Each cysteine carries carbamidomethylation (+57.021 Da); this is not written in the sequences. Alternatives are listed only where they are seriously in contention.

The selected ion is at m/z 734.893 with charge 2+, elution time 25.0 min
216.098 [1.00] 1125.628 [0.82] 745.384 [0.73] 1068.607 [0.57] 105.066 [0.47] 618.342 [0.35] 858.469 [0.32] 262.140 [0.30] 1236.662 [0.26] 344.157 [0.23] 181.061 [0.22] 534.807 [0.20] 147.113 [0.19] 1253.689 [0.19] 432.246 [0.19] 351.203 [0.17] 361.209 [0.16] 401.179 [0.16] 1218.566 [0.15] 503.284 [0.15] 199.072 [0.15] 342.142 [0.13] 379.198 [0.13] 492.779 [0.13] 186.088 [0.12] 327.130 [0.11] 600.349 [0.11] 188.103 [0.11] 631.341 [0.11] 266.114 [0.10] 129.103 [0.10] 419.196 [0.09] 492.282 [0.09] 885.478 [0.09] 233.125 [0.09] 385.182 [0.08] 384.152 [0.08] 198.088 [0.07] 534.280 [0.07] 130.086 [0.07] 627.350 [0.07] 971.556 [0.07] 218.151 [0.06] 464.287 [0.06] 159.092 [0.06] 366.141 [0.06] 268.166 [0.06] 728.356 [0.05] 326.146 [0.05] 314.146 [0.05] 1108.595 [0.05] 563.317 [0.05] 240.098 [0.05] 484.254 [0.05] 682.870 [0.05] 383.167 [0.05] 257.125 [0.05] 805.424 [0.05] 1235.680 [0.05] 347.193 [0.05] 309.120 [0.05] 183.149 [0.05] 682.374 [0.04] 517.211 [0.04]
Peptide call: SQQGPLINQAAVDK
Est. probability: 99%
Alternative assignments: nothing close
Mods: none
Monoisotopic mass: 1467.7682 Da
Explained intensity: 74%
Bond coverage: 12 of 13
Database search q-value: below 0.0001
Source protein: Succinate-semialdehyde dehydrogenase (GPY51_03460, A0A6L9JMJ0)
Location: 328-341
Order not shown by the fragments: S1-Q2
Ion assignments: y1-H2O = 129.103; y1-NH3 = 130.086; y1 = 147.113; internal-QG = 186.088; a2 = 188.103; b2-H2O = 198.088; b2-NH3 = 199.072; b2 = 216.098; internal-QQ = 257.125; y2 = 262.140; internal-GPL = 268.166; internal-QQG = 314.146; b3-H2O = 326.146; b3-NH3 = 327.130; b3 = 344.157; y3 = 361.209; b4-H2O = 383.167; b4-NH3 = 384.152; internal-NQAA = 385.182; b4 = 401.179; y4 = 432.246; y5 = 503.284; y10^2 = 534.807; y11^2 = 563.317; y12-H2O^2 = 618.342; y12^2 = 627.350; y6 = 631.341; y13-H2O^2 = 682.374; y13-H2O^2 isotope = 682.870; y7-NH3 = 728.356; y7 = 745.384; y8 = 858.469; y9 = 971.556; y10 = 1068.607; y11 = 1125.628; y12-H2O = 1235.680; y12-NH3 = 1236.662; y12 = 1253.689

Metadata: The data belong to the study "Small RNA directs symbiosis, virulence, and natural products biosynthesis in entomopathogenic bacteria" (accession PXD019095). Sample species: Photorhabdus laumondii. Proteolytic enzyme: trypsin. The instrument in this experiment was Q Exactive.